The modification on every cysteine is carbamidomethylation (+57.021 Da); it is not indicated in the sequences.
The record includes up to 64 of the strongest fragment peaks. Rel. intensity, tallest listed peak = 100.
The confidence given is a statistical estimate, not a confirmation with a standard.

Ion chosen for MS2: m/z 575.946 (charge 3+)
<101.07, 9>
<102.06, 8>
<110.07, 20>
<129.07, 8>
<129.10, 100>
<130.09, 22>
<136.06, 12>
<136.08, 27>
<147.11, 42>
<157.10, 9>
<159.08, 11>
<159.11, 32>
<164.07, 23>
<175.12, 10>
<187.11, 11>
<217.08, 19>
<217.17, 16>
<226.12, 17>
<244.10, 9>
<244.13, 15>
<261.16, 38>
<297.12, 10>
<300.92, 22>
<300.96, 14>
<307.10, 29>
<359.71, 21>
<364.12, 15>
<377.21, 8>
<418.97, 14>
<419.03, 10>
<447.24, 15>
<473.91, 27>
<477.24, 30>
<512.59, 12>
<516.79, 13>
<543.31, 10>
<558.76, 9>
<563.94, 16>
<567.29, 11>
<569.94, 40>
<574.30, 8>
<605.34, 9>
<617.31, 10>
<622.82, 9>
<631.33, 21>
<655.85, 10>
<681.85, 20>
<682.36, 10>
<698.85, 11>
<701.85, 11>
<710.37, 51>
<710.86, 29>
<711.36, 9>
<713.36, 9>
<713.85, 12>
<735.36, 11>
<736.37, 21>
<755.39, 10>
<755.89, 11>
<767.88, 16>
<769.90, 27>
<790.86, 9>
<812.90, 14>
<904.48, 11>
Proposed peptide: (fo)-YDGTNDKGELKSENK
How sure: tentative, 60%
Other contenders: (fo)-YDGTNDKGEIKSENK (speculative, 25%)
The I/L forms fit the peaks equally well.
Peaks accounted for for the leading candidate: 102.06 -> imm. E, 129.10 -> y1-H2O, 130.09 -> y1-NH3, 136.08 -> imm. Y, 147.11 -> y1, 164.07 -> a1, 244.13 -> y2-NH3, 261.16 -> y2, 307.10 -> b2, 359.71 -> y6++, 364.12 -> b3, 473.91 -> y13+++, 477.24 -> y4, 516.79 -> y9++, 569.94 -> parent-H2O+++, 574.30 -> y10++, 605.34 -> y5, 622.82 -> y11-NH3++, 631.33 -> y11++, 681.85 -> y12++, 701.85 -> y13-NH3++, 710.37 -> y13++, 767.88 -> y14++, 904.48 -> y8

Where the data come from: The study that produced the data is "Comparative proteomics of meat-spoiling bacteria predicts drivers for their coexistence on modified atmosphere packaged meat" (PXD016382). Recorded for this sample: material: bacterial cells; medium: meat simulation medium; time: exponential growth phase. Protease used: trypsin. Note that the data were acquired on Q Exactive HF-X with HCD fragmentation.